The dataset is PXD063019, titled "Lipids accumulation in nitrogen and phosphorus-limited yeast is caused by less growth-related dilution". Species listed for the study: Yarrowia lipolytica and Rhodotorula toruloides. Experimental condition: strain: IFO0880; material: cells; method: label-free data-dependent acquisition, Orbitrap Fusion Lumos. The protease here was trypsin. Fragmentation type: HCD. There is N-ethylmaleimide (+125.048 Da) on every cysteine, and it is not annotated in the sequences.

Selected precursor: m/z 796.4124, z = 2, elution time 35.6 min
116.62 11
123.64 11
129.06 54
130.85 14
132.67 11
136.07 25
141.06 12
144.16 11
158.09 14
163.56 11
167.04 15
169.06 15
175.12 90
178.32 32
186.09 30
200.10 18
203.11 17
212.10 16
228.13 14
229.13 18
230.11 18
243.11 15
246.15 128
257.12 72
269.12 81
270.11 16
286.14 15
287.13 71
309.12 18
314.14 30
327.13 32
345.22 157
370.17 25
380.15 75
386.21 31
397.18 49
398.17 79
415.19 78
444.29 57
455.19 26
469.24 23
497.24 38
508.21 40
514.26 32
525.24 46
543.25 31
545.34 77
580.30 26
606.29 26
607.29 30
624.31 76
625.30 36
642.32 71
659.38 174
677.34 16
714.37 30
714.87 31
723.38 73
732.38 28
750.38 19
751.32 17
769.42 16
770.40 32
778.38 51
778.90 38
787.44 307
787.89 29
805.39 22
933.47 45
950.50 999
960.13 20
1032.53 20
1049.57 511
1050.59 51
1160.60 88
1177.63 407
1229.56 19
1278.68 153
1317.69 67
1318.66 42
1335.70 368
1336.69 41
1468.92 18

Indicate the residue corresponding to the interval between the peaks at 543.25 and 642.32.
Gap of 99.07 observed, consistent with residue mass 99.07 for valine (V).

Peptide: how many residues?
15 residues.

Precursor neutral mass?
Multiplying (m/z − 1.00728) by 2 gives a neutral mass of 1590.810 Da.

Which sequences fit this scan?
{"GAQGTQVYQNTVVAR": "99%"}

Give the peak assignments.
129.06 b2 | 136.07 Y immonium | 158.09 y1-NH3 | 175.12 y1 | 186.09 int QG | 200.10 int AQ | 212.10 int TQ-H2O | 228.13 int QV | 229.13 a3 | 230.11 int TQ | 243.11 int QN | 246.15 y2 | 257.12 b3 | 269.12 int QGT-H2O | 287.13 int QGT | 314.14 b4 | 345.22 y3 | 397.18 b5-H2O | 398.17 b5-NH3 | 415.19 b5 | 444.29 y4 | 525.24 b6-H2O | 543.25 b6 | 545.34 y5 | 624.31 b7-H2O | 642.32 b7 | 659.38 y6 | 723.38 y13-H2O^2 | 732.38 y13^2 | 787.44 y7 | 787.89 precursor-NH3^2 | 805.39 b8 | 933.47 y8-NH3 | 950.50 y8 | 1032.53 y9-NH3 | 1049.57 y9 | 1160.60 y10-NH3 | 1177.63 y10 | 1278.68 y11 | 1317.69 y12-H2O | 1318.66 y12-NH3 | 1335.70 y12